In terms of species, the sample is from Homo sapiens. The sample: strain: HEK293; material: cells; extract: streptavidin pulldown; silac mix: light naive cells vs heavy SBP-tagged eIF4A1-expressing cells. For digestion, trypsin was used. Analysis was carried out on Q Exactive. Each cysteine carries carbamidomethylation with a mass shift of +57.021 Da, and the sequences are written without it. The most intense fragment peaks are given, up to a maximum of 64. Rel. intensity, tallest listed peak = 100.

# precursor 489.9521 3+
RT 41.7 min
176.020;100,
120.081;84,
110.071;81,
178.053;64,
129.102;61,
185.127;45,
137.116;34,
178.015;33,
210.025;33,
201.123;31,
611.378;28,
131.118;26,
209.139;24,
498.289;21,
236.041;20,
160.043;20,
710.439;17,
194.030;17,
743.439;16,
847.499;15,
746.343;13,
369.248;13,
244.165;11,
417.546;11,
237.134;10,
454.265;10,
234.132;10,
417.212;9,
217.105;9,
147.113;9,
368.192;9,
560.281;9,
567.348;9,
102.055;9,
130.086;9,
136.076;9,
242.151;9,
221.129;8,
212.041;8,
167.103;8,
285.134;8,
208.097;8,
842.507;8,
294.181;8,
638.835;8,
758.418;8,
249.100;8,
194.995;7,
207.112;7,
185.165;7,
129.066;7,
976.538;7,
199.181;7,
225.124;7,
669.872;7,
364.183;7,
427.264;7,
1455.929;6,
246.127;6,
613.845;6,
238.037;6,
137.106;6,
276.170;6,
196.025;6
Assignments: 185.127 y1 +R(+10), 369.248 y3 +AL, 498.289 y4 +E, 611.378 y5 +I, 710.439 y6 +V, 847.499 y7 +H, 976.538 y8 +E, 613.845 y10++ +NK(+8), 242.151 b2 +LQ, 758.418 b6, 225.124 b2-NH3, 102.055 Imm-E, 110.071 Imm-H
Putative peptide: LQNK(+8)EHVIEALR(+10) (0.99)
Elemental formula: C51[13C]12H108N14[15N]6O19
Theoretical neutral mass: 1466.8324 Da
Precursor mass error: +1.4 ppm
Share of listed intensity explained: 23%
From protein: Large ribosomal subunit protein uL16 (RPL10, P27635)